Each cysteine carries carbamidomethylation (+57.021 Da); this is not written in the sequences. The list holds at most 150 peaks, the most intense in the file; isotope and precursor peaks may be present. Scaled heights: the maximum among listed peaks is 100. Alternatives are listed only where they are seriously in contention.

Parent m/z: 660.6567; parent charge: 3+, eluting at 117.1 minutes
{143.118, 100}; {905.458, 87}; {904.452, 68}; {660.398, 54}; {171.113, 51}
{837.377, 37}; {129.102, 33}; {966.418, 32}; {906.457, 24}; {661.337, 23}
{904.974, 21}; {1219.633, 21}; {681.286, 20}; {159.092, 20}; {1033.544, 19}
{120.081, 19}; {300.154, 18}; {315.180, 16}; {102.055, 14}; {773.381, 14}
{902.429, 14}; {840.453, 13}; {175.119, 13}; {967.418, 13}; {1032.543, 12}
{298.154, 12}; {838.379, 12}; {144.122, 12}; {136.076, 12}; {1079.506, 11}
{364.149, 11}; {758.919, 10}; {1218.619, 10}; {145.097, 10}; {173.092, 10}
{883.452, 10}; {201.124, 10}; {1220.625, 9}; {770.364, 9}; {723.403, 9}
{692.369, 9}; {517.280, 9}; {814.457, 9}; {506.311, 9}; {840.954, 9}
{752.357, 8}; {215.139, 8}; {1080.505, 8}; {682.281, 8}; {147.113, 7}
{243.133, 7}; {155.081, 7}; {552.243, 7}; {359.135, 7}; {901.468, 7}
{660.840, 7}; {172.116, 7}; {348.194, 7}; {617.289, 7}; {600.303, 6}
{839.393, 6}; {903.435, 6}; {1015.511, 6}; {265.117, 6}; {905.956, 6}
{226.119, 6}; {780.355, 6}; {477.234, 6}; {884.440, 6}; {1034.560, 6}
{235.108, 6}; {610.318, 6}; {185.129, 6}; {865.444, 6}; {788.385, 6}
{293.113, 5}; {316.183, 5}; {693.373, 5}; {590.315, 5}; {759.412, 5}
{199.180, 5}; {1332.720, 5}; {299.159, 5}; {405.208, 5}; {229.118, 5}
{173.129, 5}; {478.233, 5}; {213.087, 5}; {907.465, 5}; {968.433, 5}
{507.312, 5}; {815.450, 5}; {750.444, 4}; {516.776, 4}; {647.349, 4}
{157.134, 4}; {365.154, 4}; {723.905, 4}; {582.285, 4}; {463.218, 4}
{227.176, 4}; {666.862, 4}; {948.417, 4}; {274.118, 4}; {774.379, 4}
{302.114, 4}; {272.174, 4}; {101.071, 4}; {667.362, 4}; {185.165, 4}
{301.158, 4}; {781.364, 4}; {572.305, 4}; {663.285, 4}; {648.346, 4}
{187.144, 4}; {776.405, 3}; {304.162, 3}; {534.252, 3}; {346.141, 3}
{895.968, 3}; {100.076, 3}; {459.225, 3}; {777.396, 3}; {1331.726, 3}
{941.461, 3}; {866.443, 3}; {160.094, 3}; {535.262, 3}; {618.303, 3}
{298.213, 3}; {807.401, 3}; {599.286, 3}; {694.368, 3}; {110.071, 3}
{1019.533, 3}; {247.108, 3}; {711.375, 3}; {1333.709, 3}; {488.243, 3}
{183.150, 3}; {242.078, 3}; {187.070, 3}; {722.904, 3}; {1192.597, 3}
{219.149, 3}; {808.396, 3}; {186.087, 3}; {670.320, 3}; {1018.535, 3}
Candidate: ATADAGLSTLIEGVEM[Oxidation]TER
Conf.: 99%
Other possibilities: none found
Calculated monoisotopic mass: 1978.9517 Da | Precursor error: -1.7 ppm | Matched intensity: 26% | Measured neutral mass: 1978.948 Da | Residues whose order the peaks leave open: A1-T2, A3-L7, S8-T9
Peak annotations: 102.055 [immonium E]; 145.097 [a2]; 155.081 [b2-H2O]; 173.092 [b2]; 175.119 [y1]; 226.119 [b3-H2O]; 304.162 [y2]; 405.208 [y3]; 488.243 [y4-CH4SO]; 552.243 [y4]; 572.305 [a7]; 582.285 [b7-H2O]; 600.303 [b7]; 617.289 [y5-CH4SO]; 663.285 [y5-H2O]; 681.286 [y5]; 770.364 [b9-H2O]; 773.381 [y7-CH4SO]; 774.379 [y7-CH4SO M+1]; 780.355 [y6]; 781.364 [y6 M+1]; 788.385 [b9]; 837.377 [y7]; 838.379 [y7 M+1]; 883.452 [b10-H2O]; 901.468 [b10]; 904.452 [y17++]; 948.417 [y8-H2O]; 966.418 [y8]; 967.418 [y8 M+1]; 1015.511 [y9-CH4SO]; 1079.506 [y9]; 1080.505 [y9 M+1]; 1192.597 [y10]
Probable second peptide in the scan: AVEYALLWKPDADLFAR/3 at m/z 660.02, with 171.113 [b2]; 300.154 [b3]; 463.218 [b4]; 506.311 [y4]; 534.252 [b5]; 692.369 [y6]; 807.401 [y7]; 1032.543 [y9]; 1218.619 [y10]

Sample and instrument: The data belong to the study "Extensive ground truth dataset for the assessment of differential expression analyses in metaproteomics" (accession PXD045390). The digestion used trypsin. The spectra come from Orbitrap Exploris 480, and fragmentation was by HCD.